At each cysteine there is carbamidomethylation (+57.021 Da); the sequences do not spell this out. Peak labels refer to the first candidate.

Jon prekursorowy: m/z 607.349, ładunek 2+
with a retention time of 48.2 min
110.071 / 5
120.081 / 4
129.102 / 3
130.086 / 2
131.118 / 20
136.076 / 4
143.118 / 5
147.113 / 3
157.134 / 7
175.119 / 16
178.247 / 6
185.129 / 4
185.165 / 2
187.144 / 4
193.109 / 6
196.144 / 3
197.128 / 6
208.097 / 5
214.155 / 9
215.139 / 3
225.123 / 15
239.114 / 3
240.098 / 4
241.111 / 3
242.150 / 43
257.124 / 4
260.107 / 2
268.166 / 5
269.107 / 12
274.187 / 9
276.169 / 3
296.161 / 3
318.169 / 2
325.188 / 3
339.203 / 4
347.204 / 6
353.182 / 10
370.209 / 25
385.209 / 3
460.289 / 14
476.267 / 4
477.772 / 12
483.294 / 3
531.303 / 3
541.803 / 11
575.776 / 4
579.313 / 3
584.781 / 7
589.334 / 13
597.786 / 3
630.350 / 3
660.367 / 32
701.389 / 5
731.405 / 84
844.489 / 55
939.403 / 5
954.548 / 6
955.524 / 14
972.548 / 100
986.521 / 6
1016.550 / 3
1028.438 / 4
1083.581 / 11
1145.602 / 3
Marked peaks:
175.119: y1
276.169: y2
347.204: y3
460.289: y4
589.334: y5
660.367: y6
731.405: y7
844.489: y8
972.548: y9
242.150: b2
370.209: b3
483.294: b4
955.524: y9-NH3
477.772: y9-H2O++
1083.581: y10-NH3
541.803: y10-H2O++
225.123: b2-NH3
353.182: b3-NH3
214.155: a2
157.134: internal IA-CO
185.129: internal IA
257.124: internal QQ
385.209: internal IAAE
Proposed peptide: LQQIAAELATR
Match confidence: firm
Not ruled out: none in contention
Modifications: none | Theoretical neutral mass: 1212.6826 Da | Bonds covered: 9 of 10 | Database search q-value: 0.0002 | Measured neutral mass: 1212.683 Da

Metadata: Species sampled: Moorella thermoacetica ATCC 39073. Experimental condition: strain: ATCC 39073. The sample was digested using trypsin. Which instrument and fragmentation? Orbitrap Fusion Lumos and HCD.